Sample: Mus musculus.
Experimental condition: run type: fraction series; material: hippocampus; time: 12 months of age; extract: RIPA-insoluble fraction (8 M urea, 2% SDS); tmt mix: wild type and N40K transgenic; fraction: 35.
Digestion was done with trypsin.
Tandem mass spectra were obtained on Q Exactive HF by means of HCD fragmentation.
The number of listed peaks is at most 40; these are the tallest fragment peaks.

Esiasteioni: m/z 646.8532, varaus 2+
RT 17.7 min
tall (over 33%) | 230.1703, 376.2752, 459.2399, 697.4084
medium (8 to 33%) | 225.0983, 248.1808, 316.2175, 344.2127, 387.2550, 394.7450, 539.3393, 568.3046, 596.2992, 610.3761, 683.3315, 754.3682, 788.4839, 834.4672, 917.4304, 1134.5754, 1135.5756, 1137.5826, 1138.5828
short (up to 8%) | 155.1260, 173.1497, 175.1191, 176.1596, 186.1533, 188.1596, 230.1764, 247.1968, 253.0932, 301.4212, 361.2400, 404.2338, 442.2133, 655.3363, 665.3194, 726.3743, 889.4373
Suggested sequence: (tmt)-NDHSAYK(tmt) (prob. 99%)
Mods: a TMT 6/10/11-plex tag on the N-terminus and a TMT 6/10/11-plex tag on K7
Mass error: -0.6 ppm
Explained intensity: 75%
Precursor neutral mass: 1291.692 Da
Residues whose order the peaks leave open: none
Matched peaks: 225.0983 (int HS); 230.1703 (cleaved tag); 253.0932 (int DH); 316.2175 (a1); 344.2127 (b1); 376.2752 (y1); 442.2133 (b2-NH3); 459.2399 (b2); 539.3393 (y2); 568.3046 (a3); 596.2992 (b3); 610.3761 (y3); 655.3363 (a4); 665.3194 (b4-H2O); 683.3315 (b4); 697.4084 (y4); 726.3743 (a5); 754.3682 (b5); 834.4672 (y5); 889.4373 (a6); 917.4304 (b6)